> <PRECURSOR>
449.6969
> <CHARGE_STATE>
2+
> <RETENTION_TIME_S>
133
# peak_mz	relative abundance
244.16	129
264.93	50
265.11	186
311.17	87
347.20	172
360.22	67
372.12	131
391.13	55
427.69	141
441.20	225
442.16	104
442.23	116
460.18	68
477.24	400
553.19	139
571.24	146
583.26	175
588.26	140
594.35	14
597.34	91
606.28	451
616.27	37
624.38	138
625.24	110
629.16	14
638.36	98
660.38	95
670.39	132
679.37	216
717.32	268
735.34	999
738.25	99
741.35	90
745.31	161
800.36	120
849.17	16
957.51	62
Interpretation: YEEMAQK
Estimated confidence: 98%
Modified residues: none; Mass error: -12.2 ppm; Cleavages seen: 4 of 6; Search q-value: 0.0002; Organism: Periconia digitata; Order taken from the database: A5-K7
Explained peaks:
| m/z | ion |
|---|---|
| 735.34 | y6 |
| 606.28 | y5 |
| 477.24 | y4 |
| 717.32 | y6-H2O |
| 441.20 | precursor-NH3(2+) |
| 265.11 | a2 |
| 553.19 | b4 |
| 460.18 | internal EMAQ |

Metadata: The biological material was derived from Periconia digitata. Protein cleavage by trypsin. Instrument of acquisition: timsTOF Pro.